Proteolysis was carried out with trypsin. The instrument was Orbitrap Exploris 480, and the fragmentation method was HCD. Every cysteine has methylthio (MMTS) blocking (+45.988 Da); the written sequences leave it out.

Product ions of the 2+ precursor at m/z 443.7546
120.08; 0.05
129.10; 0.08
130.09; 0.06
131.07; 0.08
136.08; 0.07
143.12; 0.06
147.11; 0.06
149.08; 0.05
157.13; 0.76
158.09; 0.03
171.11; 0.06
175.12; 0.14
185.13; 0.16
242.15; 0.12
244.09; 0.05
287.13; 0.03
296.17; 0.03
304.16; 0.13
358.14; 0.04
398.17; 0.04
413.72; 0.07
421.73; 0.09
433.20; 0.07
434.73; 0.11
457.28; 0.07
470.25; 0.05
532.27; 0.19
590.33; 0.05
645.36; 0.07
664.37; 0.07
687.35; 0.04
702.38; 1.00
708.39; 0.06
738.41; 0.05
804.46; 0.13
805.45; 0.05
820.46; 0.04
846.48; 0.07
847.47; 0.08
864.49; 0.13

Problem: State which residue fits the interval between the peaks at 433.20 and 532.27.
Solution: The spacing of 99.07 matches valine (V), whose residue mass is 99.07.

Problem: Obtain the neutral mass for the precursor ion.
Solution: The neutral mass is 885.495 Da, from (m/z − 1.00728) × 2.

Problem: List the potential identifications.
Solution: AIGLVEER (confidence 90%)

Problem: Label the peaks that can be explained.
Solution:
143.12,int IG-CO
157.13,a2
158.09,y1-NH3
171.11,int IG
175.12,y1
185.13,b2
242.15,b3
287.13,y2-NH3
304.16,y2
433.20,y3
532.27,y4
645.36,y5
702.38,y6

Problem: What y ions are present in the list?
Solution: y1, y2, y3, y4, y5 and y6.